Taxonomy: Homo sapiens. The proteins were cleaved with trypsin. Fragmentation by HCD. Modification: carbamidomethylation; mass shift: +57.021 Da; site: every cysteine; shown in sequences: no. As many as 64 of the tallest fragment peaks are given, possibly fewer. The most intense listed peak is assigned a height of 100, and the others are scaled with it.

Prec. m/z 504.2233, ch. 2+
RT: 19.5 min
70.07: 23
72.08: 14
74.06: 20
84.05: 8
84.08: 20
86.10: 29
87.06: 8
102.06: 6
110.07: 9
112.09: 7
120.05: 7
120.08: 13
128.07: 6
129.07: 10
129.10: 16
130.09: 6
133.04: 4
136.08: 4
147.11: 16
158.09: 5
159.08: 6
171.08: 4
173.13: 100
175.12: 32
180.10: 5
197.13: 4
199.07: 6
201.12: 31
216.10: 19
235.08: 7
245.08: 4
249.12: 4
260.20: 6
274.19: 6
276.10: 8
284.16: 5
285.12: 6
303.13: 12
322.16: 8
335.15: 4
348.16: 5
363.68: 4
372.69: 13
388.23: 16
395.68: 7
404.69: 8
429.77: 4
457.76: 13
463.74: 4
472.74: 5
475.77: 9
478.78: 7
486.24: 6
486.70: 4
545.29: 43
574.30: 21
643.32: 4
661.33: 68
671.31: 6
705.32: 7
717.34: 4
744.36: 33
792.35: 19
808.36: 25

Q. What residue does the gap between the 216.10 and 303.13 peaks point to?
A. The gap amounts to 87.03; the matching residue is serine (S) at residue mass 87.03.

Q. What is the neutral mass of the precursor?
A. Using (m/z − 1.00728) × 2, the mass is 1006.432 Da.

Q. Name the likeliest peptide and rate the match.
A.
1. TNSCPLCR 99%

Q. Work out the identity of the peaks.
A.
mz,ion
545.29,y4
175.12,y1
86.10,imm(L/I)
70.07,imm(P)
74.06,a1
792.35,y6
216.10,b2
303.13,b3
87.06,imm(N)
112.09,imm(R-NH3)
705.32,y5
285.12,b3-H2O
199.07,b2-NH3
158.09,y1-NH3
133.04,imm(C(cam))
335.15,y2
Another precursor seems to contribute: SLM[Oxidation]SADNVR, 2+, precursor 504.74. Ions: b2 201.12, y2 274.19, b3 348.16, y3 388.23, y5 574.30, y6 661.33, y7 808.36